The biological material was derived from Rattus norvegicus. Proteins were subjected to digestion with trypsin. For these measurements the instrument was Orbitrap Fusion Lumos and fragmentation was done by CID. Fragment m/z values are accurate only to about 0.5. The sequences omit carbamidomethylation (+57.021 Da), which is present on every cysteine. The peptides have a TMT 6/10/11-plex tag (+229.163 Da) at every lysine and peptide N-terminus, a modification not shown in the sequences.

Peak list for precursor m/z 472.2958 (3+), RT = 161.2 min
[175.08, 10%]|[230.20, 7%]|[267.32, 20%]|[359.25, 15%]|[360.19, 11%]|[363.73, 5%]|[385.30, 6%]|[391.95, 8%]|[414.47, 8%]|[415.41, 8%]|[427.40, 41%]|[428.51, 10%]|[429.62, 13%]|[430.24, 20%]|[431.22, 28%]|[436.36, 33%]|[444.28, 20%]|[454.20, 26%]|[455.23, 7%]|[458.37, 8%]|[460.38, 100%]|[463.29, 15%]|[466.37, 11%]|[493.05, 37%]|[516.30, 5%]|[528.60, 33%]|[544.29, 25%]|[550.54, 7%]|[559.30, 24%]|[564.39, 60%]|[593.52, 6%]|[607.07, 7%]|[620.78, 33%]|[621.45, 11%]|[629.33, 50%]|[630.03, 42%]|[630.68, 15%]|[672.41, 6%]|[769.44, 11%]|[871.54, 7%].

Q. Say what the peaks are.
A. y1 +R 175.08 | y3 +AL 359.25 | y4 +A 430.24 | y5 +E 559.30 | y6 +L 672.41 | y7 +P 769.44 | y7²⁺ 385.30 | b2²⁺ +FR 267.32 | b6²⁺ 493.05 | b7²⁺ +A 528.60 | b8²⁺ +A 564.39 | b9²⁺ +L 620.78 | b2-NH3 516.30 | b3-NH3 629.33 | p-H2O³⁺ 466.37

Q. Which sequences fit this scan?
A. FRLPLEAALR (confidence 99%)